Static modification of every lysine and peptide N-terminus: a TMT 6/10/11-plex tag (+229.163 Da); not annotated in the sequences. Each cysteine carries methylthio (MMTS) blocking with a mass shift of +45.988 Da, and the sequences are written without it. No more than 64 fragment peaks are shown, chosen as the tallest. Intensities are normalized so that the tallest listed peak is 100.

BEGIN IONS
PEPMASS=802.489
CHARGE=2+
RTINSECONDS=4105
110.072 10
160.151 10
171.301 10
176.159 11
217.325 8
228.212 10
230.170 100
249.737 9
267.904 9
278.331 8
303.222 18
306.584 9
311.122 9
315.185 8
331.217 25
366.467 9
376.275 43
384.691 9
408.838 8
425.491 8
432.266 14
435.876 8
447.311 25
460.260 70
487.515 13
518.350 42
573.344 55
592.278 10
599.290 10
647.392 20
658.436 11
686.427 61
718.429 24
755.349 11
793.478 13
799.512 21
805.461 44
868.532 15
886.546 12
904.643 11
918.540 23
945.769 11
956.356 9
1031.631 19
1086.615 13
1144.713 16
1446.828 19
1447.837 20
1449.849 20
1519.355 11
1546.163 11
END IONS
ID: TELLLSAEAAK
Certainty: secure, 99%
Chemical formula: C66[13C]8H128N14[15N]2O22; Calculated mass: 1602.9598 Da; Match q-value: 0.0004; Protein's organism: Oryctolagus cuniculus; Neutral mass: 1602.963 Da; Residues whose order the peaks leave open: none
Explained peaks:
230.17	cleaved tag
303.22	a1
331.22	b1
376.28	y1
432.27	a2
447.31	y2
460.26	b2
518.35	y3
573.34	b3
647.39	y4
658.44	a4
686.43	b4
718.43	y5
793.48	p-H2O++
799.51	b5
805.46	y6
868.53	b6-H2O
886.55	b6
918.54	y7
1031.63	y8
1086.62	b8
1144.71	y9

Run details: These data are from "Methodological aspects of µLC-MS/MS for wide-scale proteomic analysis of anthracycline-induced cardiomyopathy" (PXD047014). This one is from Oryctolagus cuniculus. Proteins were cut into peptides with trypsin. Mass spectrometer Q Exactive, fragmentation HCD.